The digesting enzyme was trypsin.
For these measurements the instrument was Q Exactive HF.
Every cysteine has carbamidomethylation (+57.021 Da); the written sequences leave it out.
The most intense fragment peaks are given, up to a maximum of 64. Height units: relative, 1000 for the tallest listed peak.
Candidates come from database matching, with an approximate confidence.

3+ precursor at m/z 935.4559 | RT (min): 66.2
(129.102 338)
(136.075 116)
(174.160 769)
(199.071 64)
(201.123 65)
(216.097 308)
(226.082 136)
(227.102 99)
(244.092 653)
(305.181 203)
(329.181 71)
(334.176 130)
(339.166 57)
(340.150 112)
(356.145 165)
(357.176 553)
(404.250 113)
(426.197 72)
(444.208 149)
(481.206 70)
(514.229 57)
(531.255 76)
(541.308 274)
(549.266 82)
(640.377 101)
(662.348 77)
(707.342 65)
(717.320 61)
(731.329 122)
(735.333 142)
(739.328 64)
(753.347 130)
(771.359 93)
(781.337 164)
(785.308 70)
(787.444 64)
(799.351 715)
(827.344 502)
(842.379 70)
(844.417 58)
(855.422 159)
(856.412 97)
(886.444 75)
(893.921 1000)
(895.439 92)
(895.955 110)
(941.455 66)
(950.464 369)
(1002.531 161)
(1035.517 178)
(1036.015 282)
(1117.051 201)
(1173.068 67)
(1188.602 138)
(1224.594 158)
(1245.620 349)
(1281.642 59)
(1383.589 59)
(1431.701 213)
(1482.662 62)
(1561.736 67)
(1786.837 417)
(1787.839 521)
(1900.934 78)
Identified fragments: 305.181 (y3 +SAK) | 404.250 (y4 +V) | 541.308 (y5 +H) | 640.377 (y6 +V) | 787.444 (y7 +F) | 1002.531 (y9 +SQ) | 1188.602 (y11 +GE) | 1245.620 (y12 +G) | 1431.701 (y13 +W) | 1786.837 (y16 +PEE) | 893.921 (y16^2) | 950.464 (y17^2 +L) | 1035.517 (y19^2 +GI) | 1117.051 (y20^2 +Y) | 1224.594 (y22^2 +SQ) | 244.092 (b2 +NE) | 357.176 (b3 +L) | 444.208 (b4 +S) | 735.333 (b6 +QY) | 129.102 (y1-18) | 201.123 (y2-17) | 707.342 (y13-18^2) | 941.455 (y17-18^2) | 226.082 (b2-18) | 339.166 (b3-18) | 340.150 (b3-17) | 426.197 (b4-18) | 717.320 (b6-18) | 216.097 (a2) | 329.181 (a3) | 227.102 (internal-PE) | 334.176 (internal-YGI) | 356.145 (internal-PEE) | 136.075 (imm Y) | 1036.015 (y19^2 13C) | 1787.839 (y16 13C)
Possible identities:
1) NELSQYGILPEEWGGESQFVHVSAK (confidence 0.99)
Formula: C126H186N32O41 | Precursor error: +0.2 ppm | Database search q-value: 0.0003 | Measured neutral mass: 2803.346 Da